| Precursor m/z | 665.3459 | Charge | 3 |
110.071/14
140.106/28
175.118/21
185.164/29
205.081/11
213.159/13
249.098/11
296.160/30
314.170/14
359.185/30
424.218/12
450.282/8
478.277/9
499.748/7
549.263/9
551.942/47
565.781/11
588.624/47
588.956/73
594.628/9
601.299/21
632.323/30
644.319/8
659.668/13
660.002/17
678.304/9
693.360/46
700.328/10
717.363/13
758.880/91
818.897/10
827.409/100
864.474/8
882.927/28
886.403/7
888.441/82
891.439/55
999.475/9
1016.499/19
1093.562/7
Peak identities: [(175.118, "y1 +R"), (717.363, "y5"), (359.185, "y5²⁺"), (565.781, "y9²⁺"), (601.299, "y10²⁺ +A"), (693.360, "y11²⁺ +K[+56.0262]"), (758.880, "y12²⁺ +M"), (827.409, "y13²⁺ +H"), (551.942, "y13³⁺"), (891.439, "y14²⁺ +Q"), (594.628, "y14³⁺"), (632.323, "y15³⁺ +L"), (213.159, "b2 +VL"), (478.277, "b4 +QH"), (864.474, "b7 +MK[+56.0262]A"), (886.403, "y7-NH3"), (818.897, "y13-NH3²⁺"), (882.927, "y14-NH3²⁺"), (296.160, "b5-H2O²⁺"), (185.164, "a2"), (450.282, "a4"), (659.668, "parent-NH3³⁺"), (110.071, "H immonium"), (660.002, "parent-NH3³⁺ iso1")]
Assignment: VLQHMK[+56.0262]AVQADQERER - 90%
Modified residues: propionylation on K6; Formula: C83H140N28O27S; Mass error: -0.2 ppm; From protein: Leucine-rich repeat-containing protein 59 (LRRC59, Q96AG4); Organism: Homo sapiens; Observed mass: 1993.016 Da

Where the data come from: The study's record names Escherichia coli and Homo sapiens. Live, formaldehyde-fixed or fixed+permeabilized A549 cells labeled with 1 mM NHS ester for 30 min, Tris-quenched, formaldehyde reversed by boiling, SP3 cleanup, trypsin digest, C18 ZipTip; nanoLC C18 50 cm, Orbitrap Eclipse DDA stepped HCD. Peptides were generated by digestion with trypsin. Instrument: Orbitrap Eclipse, HCD.